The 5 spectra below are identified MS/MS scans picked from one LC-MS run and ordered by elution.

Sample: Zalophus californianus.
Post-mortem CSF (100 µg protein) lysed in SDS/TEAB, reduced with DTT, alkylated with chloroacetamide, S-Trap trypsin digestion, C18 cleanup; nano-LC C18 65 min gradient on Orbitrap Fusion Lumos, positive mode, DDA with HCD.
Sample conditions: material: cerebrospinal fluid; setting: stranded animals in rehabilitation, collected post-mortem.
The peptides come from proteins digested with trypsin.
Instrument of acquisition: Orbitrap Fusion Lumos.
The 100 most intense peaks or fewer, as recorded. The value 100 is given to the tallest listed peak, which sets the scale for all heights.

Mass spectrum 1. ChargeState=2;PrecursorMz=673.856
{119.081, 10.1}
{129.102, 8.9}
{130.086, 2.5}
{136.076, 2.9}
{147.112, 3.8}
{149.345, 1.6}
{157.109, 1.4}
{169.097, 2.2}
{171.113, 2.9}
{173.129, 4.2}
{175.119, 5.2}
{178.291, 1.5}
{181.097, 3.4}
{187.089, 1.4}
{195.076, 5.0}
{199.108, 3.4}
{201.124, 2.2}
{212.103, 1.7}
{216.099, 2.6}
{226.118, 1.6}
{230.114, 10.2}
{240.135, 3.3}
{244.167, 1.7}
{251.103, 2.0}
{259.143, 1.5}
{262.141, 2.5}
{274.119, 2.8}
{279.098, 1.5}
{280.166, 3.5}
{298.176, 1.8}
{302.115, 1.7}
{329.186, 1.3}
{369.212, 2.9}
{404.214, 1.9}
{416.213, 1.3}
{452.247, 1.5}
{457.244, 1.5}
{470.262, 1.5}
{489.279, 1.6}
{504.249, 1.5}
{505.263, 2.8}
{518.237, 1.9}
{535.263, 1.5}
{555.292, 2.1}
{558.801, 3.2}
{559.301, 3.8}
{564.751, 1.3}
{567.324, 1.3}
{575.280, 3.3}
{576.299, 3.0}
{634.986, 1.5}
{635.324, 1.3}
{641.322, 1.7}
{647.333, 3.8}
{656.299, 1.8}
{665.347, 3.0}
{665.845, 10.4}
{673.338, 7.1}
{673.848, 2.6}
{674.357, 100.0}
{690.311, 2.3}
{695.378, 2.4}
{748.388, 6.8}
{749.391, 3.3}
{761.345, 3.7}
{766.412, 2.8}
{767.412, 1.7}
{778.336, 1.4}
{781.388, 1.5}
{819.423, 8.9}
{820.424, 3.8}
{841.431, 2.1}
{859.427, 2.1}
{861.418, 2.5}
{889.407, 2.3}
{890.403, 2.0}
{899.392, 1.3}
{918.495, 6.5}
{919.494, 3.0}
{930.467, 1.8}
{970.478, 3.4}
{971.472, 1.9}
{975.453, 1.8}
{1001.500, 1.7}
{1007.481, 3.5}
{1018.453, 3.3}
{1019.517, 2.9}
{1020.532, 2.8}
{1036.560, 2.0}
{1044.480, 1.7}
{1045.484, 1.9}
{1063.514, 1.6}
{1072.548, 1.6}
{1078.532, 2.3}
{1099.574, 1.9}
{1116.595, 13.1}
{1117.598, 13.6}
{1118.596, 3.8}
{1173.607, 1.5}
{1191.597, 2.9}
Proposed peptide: TQPTVATAATAADK picked at isotope +1, firm
Elemental formula: C56H96N16O22
Observed mass: 1345.697 Da (M+1 peak)
What each peak is: 147.112: y1, 262.141: y2, 404.214: y4, 505.263: y5, 576.299: y6, 647.333: y7, 748.388: y8, 819.423: y9, 918.495: y10, 1019.517: y11, 1116.595: y12, 558.801: y12^2, 230.114: b2, 841.431: b9, 129.102: y1-18, 130.086: y1-17, 1099.574: y12-17, 212.103: b2-18, 280.166: internal PTV-18, 298.176: internal PTV, 369.212: internal PTVA, 470.262: internal PTVAT, 559.301: y12^2 M+1, 749.391: y8 M+1, 820.424: y9 M+1, 919.494: y10 M+1, 1117.598: y12 M+1, 1118.596: y12 M+2

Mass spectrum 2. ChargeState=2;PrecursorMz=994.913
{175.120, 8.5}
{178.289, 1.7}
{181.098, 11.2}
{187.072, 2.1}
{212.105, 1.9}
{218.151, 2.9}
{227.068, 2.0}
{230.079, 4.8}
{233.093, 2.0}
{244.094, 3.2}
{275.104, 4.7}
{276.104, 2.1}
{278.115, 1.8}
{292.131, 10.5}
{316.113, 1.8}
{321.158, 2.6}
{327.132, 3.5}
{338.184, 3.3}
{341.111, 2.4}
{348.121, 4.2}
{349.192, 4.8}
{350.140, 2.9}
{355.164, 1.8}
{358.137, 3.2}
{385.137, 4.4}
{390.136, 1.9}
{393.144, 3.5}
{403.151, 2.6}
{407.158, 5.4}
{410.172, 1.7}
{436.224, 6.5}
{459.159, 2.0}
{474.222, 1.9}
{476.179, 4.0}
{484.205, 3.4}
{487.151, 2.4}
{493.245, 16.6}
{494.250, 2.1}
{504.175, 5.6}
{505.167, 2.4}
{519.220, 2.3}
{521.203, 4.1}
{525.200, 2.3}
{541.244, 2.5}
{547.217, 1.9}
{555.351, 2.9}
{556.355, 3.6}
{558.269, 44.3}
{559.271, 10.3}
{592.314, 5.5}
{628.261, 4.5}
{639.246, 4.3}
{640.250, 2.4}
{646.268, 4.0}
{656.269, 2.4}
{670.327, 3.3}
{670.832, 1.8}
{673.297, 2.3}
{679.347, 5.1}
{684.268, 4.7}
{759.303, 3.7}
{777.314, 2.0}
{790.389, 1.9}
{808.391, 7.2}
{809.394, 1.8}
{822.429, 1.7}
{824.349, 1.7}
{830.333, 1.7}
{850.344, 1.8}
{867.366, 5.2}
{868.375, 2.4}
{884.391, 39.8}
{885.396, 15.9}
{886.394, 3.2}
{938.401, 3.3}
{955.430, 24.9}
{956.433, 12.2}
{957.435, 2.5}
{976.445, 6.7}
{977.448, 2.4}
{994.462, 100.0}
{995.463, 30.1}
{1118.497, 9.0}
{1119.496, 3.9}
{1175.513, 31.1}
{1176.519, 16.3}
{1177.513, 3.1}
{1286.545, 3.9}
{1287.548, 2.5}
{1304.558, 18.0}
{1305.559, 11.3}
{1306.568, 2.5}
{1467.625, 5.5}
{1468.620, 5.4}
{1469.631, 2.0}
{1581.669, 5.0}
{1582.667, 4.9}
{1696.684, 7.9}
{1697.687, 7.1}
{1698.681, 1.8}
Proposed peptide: YQDNYEGYAPNDGYYR picked at isotope +1, firm
Elemental formula: C89H114N22O31
Observed mass: 1987.811 Da (M+1 peak)
What each peak is: 175.120: y1, 338.184: y2, 558.269: y4, 673.297: y5, 884.391: y7, 955.430: y8, 1118.497: y9, 1175.513: y10, 1304.558: y11, 1467.625: y12, 1581.669: y13, 1696.684: y14, 292.131: b2, 407.158: b3, 521.203: b4, 684.268: b5, 321.158: y2-17, 541.244: y4-17, 656.269: y5-17, 867.366: y7-17, 938.401: y8-17, 1286.545: y11-18, 275.104: b2-17, 504.175: b4-17, 187.072: internal EG, 212.105: internal PN, 230.079: internal DN, 244.094: internal QD, 278.115: internal NY, 327.132: internal PND, 358.137: internal QDN, 393.144: internal DNY, 547.217: internal PNDGY, 559.271: y4 M+1, 868.375: y7-17 M+1, 885.396: y7 M+1, 886.394: y7 M+2, 956.433: y8 M+1, 957.435: y8 M+2, 1119.496: y9 M+1, 1176.519: y10 M+1, 1177.513: y10 M+2, 1287.548: y11-18 M+1, 1305.559: y11 M+1, 1306.568: y11 M+2, 1468.620: y12 M+1, 1469.631: y12 M+2, 1582.667: y13 M+1, 1697.687: y14 M+1, 1698.681: y14 M+2

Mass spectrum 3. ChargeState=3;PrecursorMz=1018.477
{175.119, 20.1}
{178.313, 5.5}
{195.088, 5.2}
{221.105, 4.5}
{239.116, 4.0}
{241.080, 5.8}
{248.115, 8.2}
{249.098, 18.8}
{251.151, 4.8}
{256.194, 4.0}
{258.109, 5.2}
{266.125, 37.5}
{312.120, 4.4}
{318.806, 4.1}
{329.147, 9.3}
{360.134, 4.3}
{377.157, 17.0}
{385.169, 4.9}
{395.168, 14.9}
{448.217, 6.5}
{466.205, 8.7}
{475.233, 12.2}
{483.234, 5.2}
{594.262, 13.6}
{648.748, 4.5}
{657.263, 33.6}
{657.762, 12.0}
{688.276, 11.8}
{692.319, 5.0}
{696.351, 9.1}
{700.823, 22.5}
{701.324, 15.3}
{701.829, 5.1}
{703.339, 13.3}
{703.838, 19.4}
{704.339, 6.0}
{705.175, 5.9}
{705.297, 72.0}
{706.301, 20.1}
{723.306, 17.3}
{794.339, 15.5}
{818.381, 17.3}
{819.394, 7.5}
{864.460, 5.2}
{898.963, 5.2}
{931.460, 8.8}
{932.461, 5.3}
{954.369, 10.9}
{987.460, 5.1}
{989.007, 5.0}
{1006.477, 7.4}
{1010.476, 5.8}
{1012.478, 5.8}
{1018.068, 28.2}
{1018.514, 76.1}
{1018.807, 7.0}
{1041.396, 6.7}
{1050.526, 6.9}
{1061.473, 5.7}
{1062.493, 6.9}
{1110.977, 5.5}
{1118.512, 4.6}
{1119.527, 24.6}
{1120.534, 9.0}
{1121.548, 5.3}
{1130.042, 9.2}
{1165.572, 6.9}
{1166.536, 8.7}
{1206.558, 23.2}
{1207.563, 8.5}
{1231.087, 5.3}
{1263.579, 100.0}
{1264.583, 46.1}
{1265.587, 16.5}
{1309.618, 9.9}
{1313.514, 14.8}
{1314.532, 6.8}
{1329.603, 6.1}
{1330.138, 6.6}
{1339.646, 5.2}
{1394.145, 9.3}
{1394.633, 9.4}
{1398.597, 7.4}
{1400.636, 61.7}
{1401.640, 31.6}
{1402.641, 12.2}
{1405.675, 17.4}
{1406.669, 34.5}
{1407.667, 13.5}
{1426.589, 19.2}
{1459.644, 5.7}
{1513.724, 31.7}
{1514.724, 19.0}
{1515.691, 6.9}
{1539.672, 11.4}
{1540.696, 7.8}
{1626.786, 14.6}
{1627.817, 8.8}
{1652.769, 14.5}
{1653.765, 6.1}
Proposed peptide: HQEAQEAC[Carbamidomethyl]SSQGLILHGSGMLLPC[Carbamidomethyl]GTDR picked at isotope +1, firm
Elemental formula: C124H202N40O44S3
Observed mass: 3052.409 Da (M+1 peak)
What each peak is: 175.119: y1, 448.217: y4, 705.297: y6, 818.381: y7, 931.460: y8, 1062.493: y9, 1119.527: y10, 1206.558: y11, 1263.579: y12, 1400.636: y13, 700.823: y13^2, 1513.724: y14, 1626.786: y15, 898.963: y17^2, 1130.042: y21^2, 1165.572: y22^2, 1329.603: y25^2, 1394.145: y26^2, 266.125: b2, 395.168: b3, 466.205: b4, 594.262: b5, 723.306: b6, 794.339: b7, 954.369: b8, 1041.396: b9, 1313.514: b12, 657.263: b12^2, 1426.589: b13, 1539.672: b14, 1652.769: b15, 1061.473: b20^2, 688.276: y6-17, 692.319: y13-17^2, 248.115: b2-18, 249.098: b2-17, 377.157: b3-18, 648.748: b12-17^2, 1398.597: a13, 1012.478: precursor-17^3, 195.088: internal HG, 251.151: internal LH, 258.109: internal QE, 329.147: internal QEA, 657.762: b12^2 M+1, 701.324: y13^2 M+1, 701.829: y13^2 M+2, 706.301: y6 M+1, 932.461: y8 M+1, 1120.534: y10 M+1, 1207.563: y11 M+1, 1264.583: y12 M+1, 1265.587: y12 M+2, 1401.640: y13 M+1, 1402.641: y13 M+2, 1514.724: y14 M+1, 1653.765: b15 M+1

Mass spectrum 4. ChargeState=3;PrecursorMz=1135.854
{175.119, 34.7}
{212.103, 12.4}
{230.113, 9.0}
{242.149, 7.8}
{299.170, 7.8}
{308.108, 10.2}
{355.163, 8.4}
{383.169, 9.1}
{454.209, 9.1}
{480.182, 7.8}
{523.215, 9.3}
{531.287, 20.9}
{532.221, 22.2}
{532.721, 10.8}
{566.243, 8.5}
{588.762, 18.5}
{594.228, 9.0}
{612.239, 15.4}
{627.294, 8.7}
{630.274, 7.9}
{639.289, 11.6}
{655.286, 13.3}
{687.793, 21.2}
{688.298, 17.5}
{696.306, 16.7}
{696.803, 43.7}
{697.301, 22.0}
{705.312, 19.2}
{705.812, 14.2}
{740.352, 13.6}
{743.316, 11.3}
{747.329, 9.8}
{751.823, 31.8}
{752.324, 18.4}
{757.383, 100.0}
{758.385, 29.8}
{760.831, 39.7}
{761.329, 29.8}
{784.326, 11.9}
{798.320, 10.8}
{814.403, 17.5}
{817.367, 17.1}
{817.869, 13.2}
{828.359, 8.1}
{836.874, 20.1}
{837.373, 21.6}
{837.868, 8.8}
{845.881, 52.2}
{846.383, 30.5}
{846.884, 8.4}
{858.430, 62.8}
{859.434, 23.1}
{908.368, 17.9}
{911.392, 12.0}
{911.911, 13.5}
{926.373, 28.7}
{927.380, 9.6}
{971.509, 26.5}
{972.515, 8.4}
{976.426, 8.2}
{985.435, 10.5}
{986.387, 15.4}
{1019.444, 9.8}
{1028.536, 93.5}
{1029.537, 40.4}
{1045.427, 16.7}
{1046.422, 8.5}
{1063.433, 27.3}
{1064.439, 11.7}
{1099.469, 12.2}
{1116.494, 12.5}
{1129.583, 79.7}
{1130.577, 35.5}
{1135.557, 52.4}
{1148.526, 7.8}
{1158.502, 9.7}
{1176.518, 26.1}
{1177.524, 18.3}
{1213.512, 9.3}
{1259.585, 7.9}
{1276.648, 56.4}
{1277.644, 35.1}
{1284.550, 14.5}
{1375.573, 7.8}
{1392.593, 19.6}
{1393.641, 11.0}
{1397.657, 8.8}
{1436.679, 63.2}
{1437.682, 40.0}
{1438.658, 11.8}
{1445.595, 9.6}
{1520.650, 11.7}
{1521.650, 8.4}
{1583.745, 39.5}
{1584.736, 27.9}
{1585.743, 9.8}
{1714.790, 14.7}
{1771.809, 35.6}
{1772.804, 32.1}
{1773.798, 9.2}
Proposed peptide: EGSSHNWQHITDQIGMFC[Carbamidomethyl]FTGLTPEQVER picked at isotope +1, firm
Elemental formula: C147H218N42O48S2
Observed mass: 3404.540 Da (M+1 peak)
What each peak is: 175.119: y1, 531.287: y4, 757.383: y6, 858.430: y7, 971.509: y8, 1028.536: y9, 1129.583: y10, 1276.648: y11, 1436.679: y12, 1583.745: y13, 1714.790: y14, 1771.809: y15, 612.239: b6, 798.320: b7, 926.373: b8, 1063.433: b9, 532.221: b9^2, 1176.518: b10, 588.762: b10^2, 639.289: b11^2, 1392.593: b12, 696.803: b12^2, 1520.650: b13, 760.831: b13^2, 817.367: b14^2, 845.881: b15^2, 911.392: b16^2, 740.352: y6-17, 480.182: b5-18, 594.228: b6-18, 908.368: b8-18, 1045.427: b9-18, 523.215: b9-18^2, 1158.502: b10-18, 630.274: b11-18^2, 1375.573: b12-17, 687.793: b12-18^2, 751.823: b13-18^2, 836.874: b15-18^2, 976.426: b17-17^2, 1148.526: a10, 242.149: internal QI, 299.170: internal QIG, 308.108: internal FC[Carbamidomethyl], 355.163: internal PEQ, 566.243: internal HNWQ, 532.721: b9^2 M+1, 688.298: b12-18^2 M+1, 697.301: b12^2 M+1, 752.324: b13-18^2 M+1, 758.385: y6 M+1, 761.329: b13^2 M+1, 817.869: b14^2 M+1, 837.373: b15-18^2 M+1, 837.868: b15-18^2 M+2, 846.383: b15^2 M+1, 846.884: b15^2 M+2, 859.434: y7 M+1, 927.380: b8 M+1, 972.515: y8 M+1, 1029.537: y9 M+1, 1046.422: b9-18 M+1, 1064.439: b9 M+1, 1130.577: y10 M+1, 1177.524: b10 M+1, 1277.644: y11 M+1, 1437.682: y12 M+1, 1521.650: b13 M+1, 1584.736: y13 M+1, 1585.743: y13 M+2, 1772.804: y15 M+1, 1773.798: y15 M+2

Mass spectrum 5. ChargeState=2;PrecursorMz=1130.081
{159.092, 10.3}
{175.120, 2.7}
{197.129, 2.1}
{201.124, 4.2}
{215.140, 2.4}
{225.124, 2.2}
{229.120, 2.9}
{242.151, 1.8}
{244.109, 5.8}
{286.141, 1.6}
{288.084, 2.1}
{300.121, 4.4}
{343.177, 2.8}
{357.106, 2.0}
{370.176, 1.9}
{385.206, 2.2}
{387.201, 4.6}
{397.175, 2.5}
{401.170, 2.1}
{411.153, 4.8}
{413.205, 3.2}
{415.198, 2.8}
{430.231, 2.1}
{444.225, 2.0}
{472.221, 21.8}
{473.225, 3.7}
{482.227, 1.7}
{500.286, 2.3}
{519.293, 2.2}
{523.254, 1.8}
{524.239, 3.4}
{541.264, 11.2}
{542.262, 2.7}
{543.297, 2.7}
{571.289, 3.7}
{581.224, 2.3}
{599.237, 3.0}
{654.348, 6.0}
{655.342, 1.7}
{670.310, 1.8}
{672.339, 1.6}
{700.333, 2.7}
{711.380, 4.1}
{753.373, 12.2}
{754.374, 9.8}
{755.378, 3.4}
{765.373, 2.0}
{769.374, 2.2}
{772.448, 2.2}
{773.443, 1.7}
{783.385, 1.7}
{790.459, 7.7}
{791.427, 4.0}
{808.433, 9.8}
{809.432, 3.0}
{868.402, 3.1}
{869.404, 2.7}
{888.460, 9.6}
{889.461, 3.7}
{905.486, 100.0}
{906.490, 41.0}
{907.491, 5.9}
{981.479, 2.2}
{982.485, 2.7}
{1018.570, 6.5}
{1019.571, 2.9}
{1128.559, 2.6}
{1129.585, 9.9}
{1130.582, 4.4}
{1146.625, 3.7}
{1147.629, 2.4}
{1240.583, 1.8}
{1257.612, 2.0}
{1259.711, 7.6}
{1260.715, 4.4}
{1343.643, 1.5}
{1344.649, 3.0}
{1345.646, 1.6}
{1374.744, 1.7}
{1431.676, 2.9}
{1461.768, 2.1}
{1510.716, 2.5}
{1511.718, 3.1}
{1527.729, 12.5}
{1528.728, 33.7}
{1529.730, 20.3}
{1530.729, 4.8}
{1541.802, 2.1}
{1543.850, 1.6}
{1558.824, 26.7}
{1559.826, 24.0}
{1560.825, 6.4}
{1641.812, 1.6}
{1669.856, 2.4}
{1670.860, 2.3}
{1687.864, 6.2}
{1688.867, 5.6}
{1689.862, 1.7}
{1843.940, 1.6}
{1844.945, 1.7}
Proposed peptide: DIWGVEPSDLQIPPPNLPRD picked at isotope +1, firm
Elemental formula: C102H156N26O32
Observed mass: 2258.147 Da (M+1 peak)
What each peak is: 387.201: y3, 500.286: y4, 711.380: y6, 808.433: y7, 905.486: y8, 1018.570: y9, 1146.625: y10, 1259.711: y11, 1374.744: y12, 1461.768: y13, 1558.824: y14, 1687.864: y15, 1843.940: y17, 229.120: b2, 415.198: b3, 472.221: b4, 571.289: b5, 700.333: b6, 1240.583: b11, 370.176: y3-17, 888.460: y8-17, 1541.802: y14-17, 1669.856: y15-18, 201.124: a2, 444.225: a4, 543.297: a5, 672.339: a6, 1129.585: precursor^2, 242.151: internal LQ, 244.109: internal WG, 286.141: internal GVE, 300.121: internal PSD, 343.177: internal WGV, 413.205: internal VEPS, 519.293: internal PPPNL, 541.264: internal PSDLQ, 654.348: internal PSDLQI, 159.092: imm. W, 473.225: b4 M+1, 809.432: y7 M+1, 889.461: y8-17 M+1, 906.490: y8 M+1, 907.491: y8 M+2, 1019.571: y9 M+1, 1147.629: y10 M+1, 1260.715: y11 M+1, 1559.826: y14 M+1, 1560.825: y14 M+2, 1670.860: y15-18 M+1, 1688.867: y15 M+1, 1689.862: y15 M+2, 1844.945: y17 M+1